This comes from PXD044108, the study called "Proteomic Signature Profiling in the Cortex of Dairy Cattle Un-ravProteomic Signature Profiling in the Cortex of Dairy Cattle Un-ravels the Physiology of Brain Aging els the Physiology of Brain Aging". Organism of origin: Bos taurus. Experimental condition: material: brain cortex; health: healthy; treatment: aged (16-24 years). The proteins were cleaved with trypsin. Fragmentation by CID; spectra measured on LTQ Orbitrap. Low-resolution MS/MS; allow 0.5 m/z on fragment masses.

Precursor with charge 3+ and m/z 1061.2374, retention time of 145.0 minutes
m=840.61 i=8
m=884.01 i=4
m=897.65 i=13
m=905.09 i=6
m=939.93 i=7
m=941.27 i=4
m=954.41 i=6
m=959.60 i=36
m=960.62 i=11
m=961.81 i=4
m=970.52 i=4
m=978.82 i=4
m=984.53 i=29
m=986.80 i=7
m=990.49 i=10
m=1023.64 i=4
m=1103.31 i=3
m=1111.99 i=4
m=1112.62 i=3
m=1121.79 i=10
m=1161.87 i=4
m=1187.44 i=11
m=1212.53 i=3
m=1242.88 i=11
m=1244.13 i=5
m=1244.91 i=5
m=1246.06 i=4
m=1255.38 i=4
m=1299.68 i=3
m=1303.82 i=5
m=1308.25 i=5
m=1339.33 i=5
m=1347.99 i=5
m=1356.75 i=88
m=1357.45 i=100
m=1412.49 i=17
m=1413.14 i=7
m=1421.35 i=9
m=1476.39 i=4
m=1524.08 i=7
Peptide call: LVQQ[Deamidated]PQNMSTFINRPALGILPPENFVEK (unlikely) or LVQ[Deamidated]QPQNMSTFINRPALGILPPENFVEK (unlikely) or LVQQPQNMSTFINRPALGILPPENFVEK via the M+1 peak (unlikely) or LVQQPQNMSTFIN[Deamidated]RPALGILPPENFVEK (unlikely)
Precursor neutral mass: 3180.690 Da
Assigned peaks (first sequence):
| m/z | ion |
|---|---|
| 959.60 | y8 |
| 1242.88 | y11 |
| 1524.08 | y14 |
| 840.61 | y15^2 |
| 897.65 | y16^2 |
| 954.41 | y17^2 |
| 1121.79 | y20^2 |
| 1187.44 | y21^2 |
| 1308.25 | y23^2 |
| 1356.75 | y24^2 |
| 1421.35 | y25^2 |
| 1412.49 | y25-18^2 |
| 960.62 | y8 isotope |